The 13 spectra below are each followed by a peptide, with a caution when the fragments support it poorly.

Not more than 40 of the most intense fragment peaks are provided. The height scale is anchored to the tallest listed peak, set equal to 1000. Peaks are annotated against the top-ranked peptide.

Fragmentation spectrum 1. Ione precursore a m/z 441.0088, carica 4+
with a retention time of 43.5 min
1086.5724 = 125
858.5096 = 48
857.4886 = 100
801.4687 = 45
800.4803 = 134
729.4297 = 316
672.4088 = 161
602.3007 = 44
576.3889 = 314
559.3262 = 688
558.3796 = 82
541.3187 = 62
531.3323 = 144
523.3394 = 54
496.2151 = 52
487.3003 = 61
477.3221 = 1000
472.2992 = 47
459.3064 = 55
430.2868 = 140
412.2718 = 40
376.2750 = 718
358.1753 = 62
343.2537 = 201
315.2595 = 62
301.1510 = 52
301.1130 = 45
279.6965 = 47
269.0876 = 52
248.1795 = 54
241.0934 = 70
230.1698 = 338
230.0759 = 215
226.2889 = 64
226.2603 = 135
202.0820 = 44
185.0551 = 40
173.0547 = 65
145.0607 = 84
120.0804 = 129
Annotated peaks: 376.2750 = y1; 477.3221 = y2; 576.3889 = y3; 343.2537 = b1; 430.2868 = b2; 559.3262 = b3; 672.4088 = b4; 729.4297 = b5; 800.4803 = b6; 857.4886 = b7; 1086.5724 = b10; 459.3064 = y2-H2O; 558.3796 = y3-H2O; 279.6965 = y3-H2O²⁺; 412.2718 = b2-H2O; 541.3187 = b3-H2O; 315.2595 = a1; 531.3323 = a3; 145.0607 = int GN[Deamidated]-CO; 173.0547 = int GN[Deamidated]; 230.0759 = int GN[Deamidated]G; 301.1130 = int GAGN[Deamidated]; 230.1698 = whole tag
Top hit: [TMT6plex]-ISELGAGN[Deamidated]GGVVTK[TMT6plex]
Match confidence: 0.90
Modified residues: a TMT 6/10/11-plex tag on the N-terminus, deamidation on N8 and a TMT 6/10/11-plex tag on K14
Protein: Dual specificity mitogen-activated protein kinase kinase 2 (MAP2K2, P36507)

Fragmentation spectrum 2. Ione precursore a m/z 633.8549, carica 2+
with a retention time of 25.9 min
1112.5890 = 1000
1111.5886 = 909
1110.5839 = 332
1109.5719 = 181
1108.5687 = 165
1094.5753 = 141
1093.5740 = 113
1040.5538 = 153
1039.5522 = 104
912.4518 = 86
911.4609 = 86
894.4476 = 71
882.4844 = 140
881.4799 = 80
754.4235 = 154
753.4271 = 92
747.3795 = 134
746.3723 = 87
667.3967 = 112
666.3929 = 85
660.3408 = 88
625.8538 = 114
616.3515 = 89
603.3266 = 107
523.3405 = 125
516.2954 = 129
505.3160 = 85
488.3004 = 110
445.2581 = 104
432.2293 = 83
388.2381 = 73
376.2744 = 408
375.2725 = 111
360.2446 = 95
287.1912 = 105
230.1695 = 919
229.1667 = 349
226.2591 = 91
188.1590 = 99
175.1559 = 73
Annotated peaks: 376.2744 = y1; 505.3160 = y2; 432.2293 = b2; 488.3004 = y2-NH3; 230.1695 = whole tag
Top hit: [TMT6plex]-SDESLEK[TMT6plex] isolated at M+1
Match confidence: 0.25
Next best: [TMT6plex]-TGGTNTEK[TMT6plex] isolated at M+1, probability 0.25; [TMT6plex]-TDDSLEK[TMT6plex] isolated at M+1, probability 0.05

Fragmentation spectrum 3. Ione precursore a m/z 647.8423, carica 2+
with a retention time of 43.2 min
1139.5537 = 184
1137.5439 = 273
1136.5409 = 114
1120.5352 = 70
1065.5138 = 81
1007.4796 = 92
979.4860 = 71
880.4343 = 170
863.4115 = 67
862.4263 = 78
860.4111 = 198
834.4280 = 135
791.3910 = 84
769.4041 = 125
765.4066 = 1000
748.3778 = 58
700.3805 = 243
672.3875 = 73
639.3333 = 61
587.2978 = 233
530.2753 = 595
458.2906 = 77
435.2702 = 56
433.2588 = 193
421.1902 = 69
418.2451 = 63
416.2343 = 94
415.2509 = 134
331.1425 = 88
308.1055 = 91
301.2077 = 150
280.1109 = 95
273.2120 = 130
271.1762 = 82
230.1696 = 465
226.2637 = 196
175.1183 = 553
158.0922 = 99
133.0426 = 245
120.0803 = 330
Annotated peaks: 175.1183 = y1; 435.2702 = y3; 765.4066 = y6; 880.4343 = y7; 301.2077 = b1; 415.2509 = b2; 530.2753 = b3; 587.2978 = b4; 700.3805 = b5; 860.4111 = b6; 1007.4796 = b7; 158.0922 = y1-NH3; 271.1762 = y2-NH3; 418.2451 = y3-NH3; 748.3778 = y6-NH3; 863.4115 = y7-NH3; 273.2120 = a1; 672.3875 = a5; 979.4860 = a7; 639.3333 = precursor-NH3²⁺; 280.1109 = int C[Carbamidomethyl]F-CO; 308.1055 = int C[Carbamidomethyl]F; 331.1425 = int GIC[Carbamidomethyl]; 421.1902 = int IC[Carbamidomethyl]F; 120.0803 = imm. F; 133.0426 = imm. C(cam); 230.1696 = whole tag
Top hit: [TMT6plex]-ANN[Deamidated]GIC[Carbamidomethyl]FLR
Match confidence: 0.99
Modified residues: a TMT 6/10/11-plex tag on the N-terminus, deamidation on N3 and carbamidomethylation on C6
Protein: Glutamine--tRNA ligase (QARS1, P47897)

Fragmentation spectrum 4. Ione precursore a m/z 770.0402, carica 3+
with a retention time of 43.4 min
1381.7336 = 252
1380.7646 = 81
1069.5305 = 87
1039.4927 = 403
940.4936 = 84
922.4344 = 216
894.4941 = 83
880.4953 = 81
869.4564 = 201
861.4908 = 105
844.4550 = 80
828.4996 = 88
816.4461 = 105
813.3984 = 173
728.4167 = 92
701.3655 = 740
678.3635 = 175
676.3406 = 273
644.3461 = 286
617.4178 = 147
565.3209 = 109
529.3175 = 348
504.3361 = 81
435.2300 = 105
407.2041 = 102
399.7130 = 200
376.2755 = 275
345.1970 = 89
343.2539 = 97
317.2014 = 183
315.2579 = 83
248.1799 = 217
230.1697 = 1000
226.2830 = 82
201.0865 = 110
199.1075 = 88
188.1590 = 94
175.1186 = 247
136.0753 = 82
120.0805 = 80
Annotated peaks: 175.1186 = y1; 676.3406 = y6; 813.3984 = y7; 407.2041 = y7²⁺; 1039.4927 = y9; 345.1970 = b1; 529.3175 = b3; 644.3461 = b4; 701.3655 = b5; 869.4564 = b7; 940.4936 = b8; 1069.5305 = b9; 317.2014 = a1; 201.0865 = int AE; 120.0805 = imm. F; 230.1697 = whole tag
Top hit: [TMT6plex]-DALDGPAAEAEPEHS[Dehydrated]FDGLR
Match confidence: 0.60
Next best: [TMT6plex]-DALDGPAAEAEPEHSFD[Dehydrated]GLR, probability 0.25
Protein: Plectin (PLEC, Q15149)

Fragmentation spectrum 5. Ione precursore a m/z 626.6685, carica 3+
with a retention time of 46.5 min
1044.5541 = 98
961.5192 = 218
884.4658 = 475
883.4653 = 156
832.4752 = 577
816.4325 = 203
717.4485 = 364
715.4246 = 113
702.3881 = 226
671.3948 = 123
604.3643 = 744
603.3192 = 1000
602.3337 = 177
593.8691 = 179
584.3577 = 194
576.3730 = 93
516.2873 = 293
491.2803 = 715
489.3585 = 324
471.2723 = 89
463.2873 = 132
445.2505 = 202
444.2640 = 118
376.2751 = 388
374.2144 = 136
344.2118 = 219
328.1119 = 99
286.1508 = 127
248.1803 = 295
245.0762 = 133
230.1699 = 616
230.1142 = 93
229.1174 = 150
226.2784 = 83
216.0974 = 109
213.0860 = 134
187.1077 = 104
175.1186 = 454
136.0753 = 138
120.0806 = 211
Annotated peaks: 175.1186 = y1; 374.2144 = y3; 445.2505 = y4; 516.2873 = y5; 603.3192 = y6; 702.3881 = y7; 816.4325 = y8; 344.2118 = b1; 491.2803 = b2; 604.3643 = b3; 717.4485 = b4; 832.4752 = b5; 961.5192 = b6; 286.1508 = y2-NH3; 1044.5541 = b7-H2O; 463.2873 = a2; 576.3730 = a3; 187.1077 = int VS; 216.0974 = int TN; 229.1174 = int LD; 230.1142 = int SAA; 245.0762 = int DQ[Deamidated]; 120.0806 = imm. F; 230.1699 = whole tag
Top hit: [TMT6plex]-NFILDQ[Deamidated]TNVSAAAQR
Match confidence: 0.98
Modified residues: a TMT 6/10/11-plex tag on the N-terminus and deamidation on Q6
Protein: Heterogeneous nuclear ribonucleoprotein U (HNRNPU, Q00839)

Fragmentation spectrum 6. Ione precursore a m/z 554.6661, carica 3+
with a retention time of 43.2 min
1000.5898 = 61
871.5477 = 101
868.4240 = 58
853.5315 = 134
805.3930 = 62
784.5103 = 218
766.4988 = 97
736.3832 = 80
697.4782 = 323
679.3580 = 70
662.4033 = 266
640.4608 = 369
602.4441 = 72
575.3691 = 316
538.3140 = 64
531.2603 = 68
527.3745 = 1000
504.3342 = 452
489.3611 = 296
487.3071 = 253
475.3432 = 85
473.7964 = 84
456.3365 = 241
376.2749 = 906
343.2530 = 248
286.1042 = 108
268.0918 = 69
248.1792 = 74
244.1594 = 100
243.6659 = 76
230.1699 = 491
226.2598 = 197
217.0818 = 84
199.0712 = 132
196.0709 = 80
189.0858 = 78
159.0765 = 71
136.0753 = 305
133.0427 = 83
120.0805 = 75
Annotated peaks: 376.2749 = y1; 504.3342 = y2; 575.3691 = y3; 662.4033 = y4; 343.2530 = b1; 456.3365 = b2; 527.3745 = b3; 640.4608 = b4; 697.4782 = b5; 784.5103 = b6; 871.5477 = b7; 1000.5898 = b8; 487.3071 = y2-NH3; 244.1594 = y2-NH3²⁺; 766.4988 = b6-H2O; 853.5315 = b7-H2O; 159.0765 = int SA; 189.0858 = int SE-CO; 199.0712 = int SE-H2O; 217.0818 = int SE; 230.1699 = whole tag
Top hit: [TMT6plex]-LIAIGSSESAQK[TMT6plex]
Match confidence: 0.99
Modified residues: a TMT 6/10/11-plex tag on the N-terminus and a TMT 6/10/11-plex tag on K12
Protein: N(G),N(G)-dimethylarginine dimethylaminohydrolase 1 (DDAH1, O94760)

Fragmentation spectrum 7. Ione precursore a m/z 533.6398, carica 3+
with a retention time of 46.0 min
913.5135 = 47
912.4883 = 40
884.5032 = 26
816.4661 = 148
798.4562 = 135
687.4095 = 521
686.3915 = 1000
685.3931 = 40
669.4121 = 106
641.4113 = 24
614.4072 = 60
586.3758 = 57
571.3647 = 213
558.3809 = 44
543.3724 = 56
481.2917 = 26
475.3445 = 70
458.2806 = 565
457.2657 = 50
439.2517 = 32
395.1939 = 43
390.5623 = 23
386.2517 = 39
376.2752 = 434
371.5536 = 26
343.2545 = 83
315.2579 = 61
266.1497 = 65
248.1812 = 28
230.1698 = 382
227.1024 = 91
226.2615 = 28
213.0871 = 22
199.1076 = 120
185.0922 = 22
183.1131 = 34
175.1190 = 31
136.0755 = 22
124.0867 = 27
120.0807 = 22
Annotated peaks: 376.2752 = y1; 475.3445 = y2; 558.3809 = y3; 816.4661 = y5; 913.5135 = y6; 457.2657 = y6²⁺; 343.2545 = b1; 458.2806 = b2; 571.3647 = b3; 686.3915 = b4; 912.4883 = b6; 669.4121 = y4-H2O; 798.4562 = y5-H2O; 315.2579 = a1; 543.3724 = a3; 183.1131 = int T[Dehydrated]V; 185.0922 = int DP-CO; 199.1076 = int PE-CO; 213.0871 = int DP; 227.1024 = int PE; 230.1698 = whole tag
Top hit: [TMT6plex]-IDIDPEET[Dehydrated]VK[TMT6plex]
Match confidence: 0.85
Modified residues: a TMT 6/10/11-plex tag on the N-terminus, dehydration on T8 and a TMT 6/10/11-plex tag on K10
Protein: UV excision repair protein RAD23 homolog B (RAD23B, P54727)

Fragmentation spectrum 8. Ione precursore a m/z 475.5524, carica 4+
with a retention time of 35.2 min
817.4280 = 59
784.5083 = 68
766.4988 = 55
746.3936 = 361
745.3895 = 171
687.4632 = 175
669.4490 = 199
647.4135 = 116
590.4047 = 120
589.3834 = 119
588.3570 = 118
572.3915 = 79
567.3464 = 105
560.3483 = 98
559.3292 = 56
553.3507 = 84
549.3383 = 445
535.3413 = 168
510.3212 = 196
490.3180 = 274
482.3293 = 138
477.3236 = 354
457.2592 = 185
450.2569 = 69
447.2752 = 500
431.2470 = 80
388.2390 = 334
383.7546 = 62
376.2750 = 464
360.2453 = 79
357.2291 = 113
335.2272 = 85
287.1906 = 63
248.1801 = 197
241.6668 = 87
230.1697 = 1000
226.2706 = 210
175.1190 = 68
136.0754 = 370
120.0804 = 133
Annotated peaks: no assignments
Top hit: none found

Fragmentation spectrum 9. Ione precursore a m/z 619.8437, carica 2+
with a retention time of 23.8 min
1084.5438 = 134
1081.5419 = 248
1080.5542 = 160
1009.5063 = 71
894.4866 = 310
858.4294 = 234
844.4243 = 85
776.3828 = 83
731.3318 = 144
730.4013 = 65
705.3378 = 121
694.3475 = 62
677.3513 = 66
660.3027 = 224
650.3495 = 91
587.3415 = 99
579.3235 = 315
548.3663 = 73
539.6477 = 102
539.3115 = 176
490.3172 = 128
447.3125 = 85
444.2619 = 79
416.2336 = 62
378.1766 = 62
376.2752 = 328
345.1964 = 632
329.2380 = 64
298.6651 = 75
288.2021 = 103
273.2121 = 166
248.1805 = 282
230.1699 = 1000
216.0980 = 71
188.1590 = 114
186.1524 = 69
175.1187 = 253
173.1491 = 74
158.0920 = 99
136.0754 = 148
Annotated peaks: 376.2752 = y1; 447.3125 = y2; 894.4866 = y6; 345.1964 = b1; 230.1699 = whole tag
Top hit: [TMT6plex]-N[Deamidated]TNMTAK[TMT6plex]
Match confidence: 0.98
Modified residues: a TMT 6/10/11-plex tag on the N-terminus, deamidation on N1 and a TMT 6/10/11-plex tag on K7
Protein: Plectin (PLEC, Q15149)

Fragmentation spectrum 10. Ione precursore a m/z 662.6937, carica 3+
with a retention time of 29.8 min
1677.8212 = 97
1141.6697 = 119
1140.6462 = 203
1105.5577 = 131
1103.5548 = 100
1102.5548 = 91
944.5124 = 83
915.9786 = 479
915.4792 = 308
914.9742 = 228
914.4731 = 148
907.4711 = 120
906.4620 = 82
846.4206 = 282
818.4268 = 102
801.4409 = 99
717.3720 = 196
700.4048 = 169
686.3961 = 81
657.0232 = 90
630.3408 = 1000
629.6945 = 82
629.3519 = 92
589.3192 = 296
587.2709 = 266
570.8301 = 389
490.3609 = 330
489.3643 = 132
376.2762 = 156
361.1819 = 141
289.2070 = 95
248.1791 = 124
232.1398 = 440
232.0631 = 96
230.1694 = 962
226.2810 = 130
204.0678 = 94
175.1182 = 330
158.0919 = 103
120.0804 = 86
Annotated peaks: 175.1182 = y1; 232.1398 = y2; 361.1819 = y3; 587.2709 = y5; 1140.6462 = y8; 570.8301 = y8²⁺; 589.3192 = b2; 717.3720 = b3; 846.4206 = b4; 700.4048 = b7²⁺; 158.0919 = y1-NH3; 818.4268 = a4; 657.0232 = precursor-NH3³⁺; 230.1694 = whole tag
Top hit: [TMT6plex]-MK[Succinyl]QEPVK[TMT6plex]PEEGR
Match confidence: 0.90
Modified residues: a TMT 6/10/11-plex tag on the N-terminus, succinylation on K2 and a TMT 6/10/11-plex tag on K7
Protein: Transforming protein RhoA (RHOA, P61586)

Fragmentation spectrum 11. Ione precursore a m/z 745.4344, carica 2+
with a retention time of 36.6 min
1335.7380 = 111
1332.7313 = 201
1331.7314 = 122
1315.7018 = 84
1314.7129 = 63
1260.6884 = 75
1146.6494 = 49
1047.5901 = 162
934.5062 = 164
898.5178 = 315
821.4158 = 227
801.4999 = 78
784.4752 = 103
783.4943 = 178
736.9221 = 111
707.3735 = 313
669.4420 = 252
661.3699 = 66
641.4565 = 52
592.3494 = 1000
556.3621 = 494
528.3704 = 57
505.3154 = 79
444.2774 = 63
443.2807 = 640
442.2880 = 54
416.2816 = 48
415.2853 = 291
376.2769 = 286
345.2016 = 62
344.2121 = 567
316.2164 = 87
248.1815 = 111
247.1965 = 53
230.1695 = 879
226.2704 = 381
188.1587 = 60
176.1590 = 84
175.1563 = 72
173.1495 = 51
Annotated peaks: 376.2769 = y1; 505.3154 = y2; 592.3494 = y3; 707.3735 = y4; 821.4158 = y5; 934.5062 = y6; 1047.5901 = y7; 1146.6494 = y8; 344.2121 = b1; 443.2807 = b2; 556.3621 = b3; 669.4420 = b4; 783.4943 = b5; 898.5178 = b6; 316.2164 = a1; 415.2853 = a2; 528.3704 = a3; 641.4565 = a4; 736.9221 = precursor-NH3²⁺; 230.1695 = whole tag
Top hit: [TMT6plex]-NVLLNN[Deamidated]SEK[TMT6plex]
Match confidence: 0.99
Modified residues: a TMT 6/10/11-plex tag on the N-terminus, deamidation on N6 and a TMT 6/10/11-plex tag on K9
Protein: RNA cytosine C(5)-methyltransferase NSUN2 (NSUN2, Q08J23)

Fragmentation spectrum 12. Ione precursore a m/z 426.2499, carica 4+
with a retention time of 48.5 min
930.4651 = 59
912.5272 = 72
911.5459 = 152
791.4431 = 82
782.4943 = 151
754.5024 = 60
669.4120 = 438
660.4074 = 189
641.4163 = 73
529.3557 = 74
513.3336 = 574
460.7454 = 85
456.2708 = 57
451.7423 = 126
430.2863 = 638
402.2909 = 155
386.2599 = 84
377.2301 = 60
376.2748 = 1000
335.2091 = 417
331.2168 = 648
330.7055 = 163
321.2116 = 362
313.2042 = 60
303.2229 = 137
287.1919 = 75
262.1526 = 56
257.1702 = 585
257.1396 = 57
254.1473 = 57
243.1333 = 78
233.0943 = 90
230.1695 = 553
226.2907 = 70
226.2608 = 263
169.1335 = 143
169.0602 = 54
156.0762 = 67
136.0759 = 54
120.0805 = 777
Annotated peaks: 376.2748 = y1; 513.3336 = y2; 257.1702 = y2²⁺; 660.4074 = y3; 330.7055 = y3²⁺; 791.4431 = y4; 460.7454 = y5²⁺; 331.2168 = b1; 430.2863 = b2; 529.3557 = b3; 669.4120 = b5; 782.4943 = b6; 911.5459 = b7; 451.7423 = y5-H2O²⁺; 303.2229 = a1; 402.2909 = a2; 641.4163 = a5; 754.5024 = a6; 243.1333 = int IE; 254.1473 = int T[Dehydrated]GI; 120.0805 = imm. F; 230.1695 = whole tag
Top hit: [TMT6plex]-TVVT[Dehydrated]GIEMFHK[TMT6plex]
Match confidence: 0.85
Modified residues: a TMT 6/10/11-plex tag on the N-terminus, dehydration on T4 and a TMT 6/10/11-plex tag on K11
Protein: Elongation factor Tu, mitochondrial (TUFM, P49411)

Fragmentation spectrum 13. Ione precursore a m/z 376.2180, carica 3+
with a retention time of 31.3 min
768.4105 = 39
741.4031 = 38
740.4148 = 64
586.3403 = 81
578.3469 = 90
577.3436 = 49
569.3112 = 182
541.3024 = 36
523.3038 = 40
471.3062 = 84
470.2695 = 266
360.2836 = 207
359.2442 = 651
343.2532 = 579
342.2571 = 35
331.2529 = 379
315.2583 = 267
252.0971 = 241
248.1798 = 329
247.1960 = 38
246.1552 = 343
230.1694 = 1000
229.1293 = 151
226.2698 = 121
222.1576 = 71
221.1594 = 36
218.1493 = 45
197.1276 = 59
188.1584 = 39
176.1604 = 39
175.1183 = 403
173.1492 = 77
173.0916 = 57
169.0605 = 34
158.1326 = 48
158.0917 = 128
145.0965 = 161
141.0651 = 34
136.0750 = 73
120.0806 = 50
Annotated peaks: 175.1183 = y1; 246.1552 = y2; 359.2442 = y3; 470.2695 = y4; 541.3024 = y5; 343.2532 = b1; 471.3062 = b2; 586.3403 = b3; 768.4105 = b5; 158.0917 = y1-NH3; 229.1293 = y2-NH3; 523.3038 = y5-H2O; 569.3112 = b3-NH3; 315.2583 = a1; 740.4148 = a5; 230.1694 = whole tag
Top hit: [TMT6plex]-LQDAE[Dehydrated]IAR
Match confidence: 0.90
Modified residues: a TMT 6/10/11-plex tag on the N-terminus and dehydration on E5
Protein: Protein S100-A6 (S100A6, P06703)

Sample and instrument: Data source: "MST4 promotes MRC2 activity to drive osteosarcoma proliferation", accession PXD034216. The biological material was derived from Homo sapiens. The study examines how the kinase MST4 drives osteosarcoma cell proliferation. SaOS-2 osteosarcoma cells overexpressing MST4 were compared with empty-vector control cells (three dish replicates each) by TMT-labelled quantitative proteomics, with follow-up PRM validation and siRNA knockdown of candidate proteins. Sample conditions: strain: SaOS-2; material: osteosarcoma cells; tmt mix: MST4 overexpression and empty vector control, three replicates each. Protein digestion was performed with trypsin. Spectra from Orbitrap Fusion, fragmentation method HCD.